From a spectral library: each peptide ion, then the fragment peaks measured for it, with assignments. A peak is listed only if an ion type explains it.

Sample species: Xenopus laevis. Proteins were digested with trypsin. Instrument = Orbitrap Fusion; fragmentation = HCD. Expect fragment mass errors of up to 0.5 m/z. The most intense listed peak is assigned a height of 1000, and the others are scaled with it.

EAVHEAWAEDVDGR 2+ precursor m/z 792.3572
201.02 241 "b2"
232.09 678 "y2"
409.17 199 "a4"
419.26 180 "b4-H2O"
437.21 455 "b4"
438.21 146 "b4 13C"
446.22 323 "y4"
538.29 212 "a5"
566.30 251 "b5"
637.27 315 "b6"
642.88 1000 "y11++"
761.29 365 "y7"
783.62 600 "prec-H2O++"
823.42 183 "b7"
947.35 488 "y8"
948.34 251 "y8 13C"
1018.39 740 "y9"
1019.43 352 "y9 13C"
1147.42 553 "y10"
1148.47 354 "y10 13C"
1284.62 266 "y11"
1285.60 160 "y11 13C"
Confidence: 99%